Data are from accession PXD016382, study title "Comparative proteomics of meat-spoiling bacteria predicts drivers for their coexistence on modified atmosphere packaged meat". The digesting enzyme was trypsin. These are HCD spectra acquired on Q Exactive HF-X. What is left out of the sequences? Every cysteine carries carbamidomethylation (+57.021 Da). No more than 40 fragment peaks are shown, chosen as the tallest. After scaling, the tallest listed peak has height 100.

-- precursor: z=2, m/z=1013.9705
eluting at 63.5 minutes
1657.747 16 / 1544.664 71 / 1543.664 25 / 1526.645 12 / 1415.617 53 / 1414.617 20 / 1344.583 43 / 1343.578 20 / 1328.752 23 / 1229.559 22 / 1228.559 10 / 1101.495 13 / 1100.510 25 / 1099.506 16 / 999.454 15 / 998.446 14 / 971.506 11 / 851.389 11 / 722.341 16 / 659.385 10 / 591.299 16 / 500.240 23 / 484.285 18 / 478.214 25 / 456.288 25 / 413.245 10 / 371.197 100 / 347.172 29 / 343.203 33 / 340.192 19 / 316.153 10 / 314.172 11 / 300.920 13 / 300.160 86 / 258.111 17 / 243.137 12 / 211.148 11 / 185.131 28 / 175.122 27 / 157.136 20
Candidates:
1) LADAIEADETFEMLMGDR - 99%
Matched intensity: 59%; From protein: DNA gyrase subunit B (gyrB, A0A1D2L125); Residues: 609-626; Protein's organism: Brochothrix thermosphacta; Neutral mass: 2025.926 Da; Order not fixed by the main ion series: L1-A2, T10-F11, G16-D17
Fragment ions: b4 371.197, b3 300.160, a4 343.203, y3 347.172, b2 185.131, y1 175.122, a5 456.288, y13 1543.664, y4 478.214, a2 157.136, y12 1414.617, y11 1343.578, b5 484.285, int ADA 258.111, y5 591.299, y9 1099.506, y6 722.341, y13-17 1526.645, int IE 243.137, int AIE 314.172, y7 851.389, y10 1228.559